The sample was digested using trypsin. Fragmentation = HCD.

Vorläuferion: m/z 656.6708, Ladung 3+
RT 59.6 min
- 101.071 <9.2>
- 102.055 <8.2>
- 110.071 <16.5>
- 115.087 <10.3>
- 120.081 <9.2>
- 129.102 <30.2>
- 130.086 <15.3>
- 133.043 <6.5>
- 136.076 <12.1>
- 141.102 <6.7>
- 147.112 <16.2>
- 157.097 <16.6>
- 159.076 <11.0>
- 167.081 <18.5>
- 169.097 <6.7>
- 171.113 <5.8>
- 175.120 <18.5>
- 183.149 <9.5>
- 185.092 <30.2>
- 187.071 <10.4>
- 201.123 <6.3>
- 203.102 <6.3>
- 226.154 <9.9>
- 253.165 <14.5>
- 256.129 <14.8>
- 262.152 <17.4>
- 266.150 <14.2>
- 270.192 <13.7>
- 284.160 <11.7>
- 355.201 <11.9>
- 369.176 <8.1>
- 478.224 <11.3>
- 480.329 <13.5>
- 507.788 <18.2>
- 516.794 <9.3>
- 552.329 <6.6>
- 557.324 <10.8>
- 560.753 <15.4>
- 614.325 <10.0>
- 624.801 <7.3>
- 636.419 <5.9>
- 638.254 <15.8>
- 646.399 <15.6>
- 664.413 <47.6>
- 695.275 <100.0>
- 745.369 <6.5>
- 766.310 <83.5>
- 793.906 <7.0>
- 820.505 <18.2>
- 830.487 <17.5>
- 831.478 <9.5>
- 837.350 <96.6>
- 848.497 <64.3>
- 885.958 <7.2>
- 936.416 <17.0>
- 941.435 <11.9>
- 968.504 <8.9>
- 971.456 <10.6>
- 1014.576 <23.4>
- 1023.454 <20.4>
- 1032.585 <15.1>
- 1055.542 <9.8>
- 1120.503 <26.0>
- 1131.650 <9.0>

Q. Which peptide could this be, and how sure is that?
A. LRPLPSPSPSVAAGC(+57.02)SESR
Posterior probability: 99%

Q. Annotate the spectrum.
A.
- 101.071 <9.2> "none"
- 102.055 <8.2> "imm. E"
- 110.071 <16.5> "none"
- 115.087 <10.3> "none"
- 120.081 <9.2> "none"
- 129.102 <30.2> "none"
- 130.086 <15.3> "none"
- 133.043 <6.5> "imm. C(cam)"
- 136.076 <12.1> "none"
- 141.102 <6.7> "none"
- 147.112 <16.2> "none"
- 157.097 <16.6> "int PS-CO"
- 159.076 <11.0> "none"
- 167.081 <18.5> "int PS-H2O"
- 169.097 <6.7> "none"
- 171.113 <5.8> "int VA"
- 175.120 <18.5> "y(1)"
- 183.149 <9.5> "none"
- 185.092 <30.2> "int PS"
- 187.071 <10.4> "none"
- 201.123 <6.3> "none"
- 203.102 <6.3> "none"
- 226.154 <9.9> "none"
- 253.165 <14.5> "b(2)-NH3"
- 256.129 <14.8> "none"
- 262.152 <17.4> "y(2)"
- 266.150 <14.2> "int PSV-H2O"
- 270.192 <13.7> "b(2)"
- 284.160 <11.7> "int PSV"
- 355.201 <11.9> "int PSVA"
- 369.176 <8.1> "int PSPS"
- 478.224 <11.3> "y(4)"
- 480.329 <13.5> "b(4)"
- 507.788 <18.2> "b(10)-H2O(2+)"
- 516.794 <9.3> "b(10)(2+)"
- 552.329 <6.6> "none"
- 557.324 <10.8> "b(11)-H2O(2+)"
- 560.753 <15.4> "y(11)(2+)"
- 614.325 <10.0> "none"
- 624.801 <7.3> "none"
- 636.419 <5.9> "a(6)"
- 638.254 <15.8> "y(5)"
- 646.399 <15.6> "b(6)-H2O"
- 664.413 <47.6> "b(6)"
- 695.275 <100.0> "y(6)"
- 745.369 <6.5> "none"
- 766.310 <83.5> "y(7)"
- 793.906 <7.0> "none"
- 820.505 <18.2> "a(8)"
- 830.487 <17.5> "b(8)-H2O"
- 831.478 <9.5> "b(8)-NH3"
- 837.350 <96.6> "y(8)"
- 848.497 <64.3> "b(8)"
- 885.958 <7.2> "none"
- 936.416 <17.0> "y(9)"
- 941.435 <11.9> "none"
- 968.504 <8.9> "none"
- 971.456 <10.6> "none"
- 1014.576 <23.4> "b(10)-H2O"
- 1023.454 <20.4> "y(10)"
- 1032.585 <15.1> "b(10)"
- 1055.542 <9.8> "none"
- 1120.503 <26.0> "y(11)"
- 1131.650 <9.0> "b(11)"

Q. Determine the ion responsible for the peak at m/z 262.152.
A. Ion y(2) is the peak at m/z 262.152: the last 2 residues (SR), charge 1+.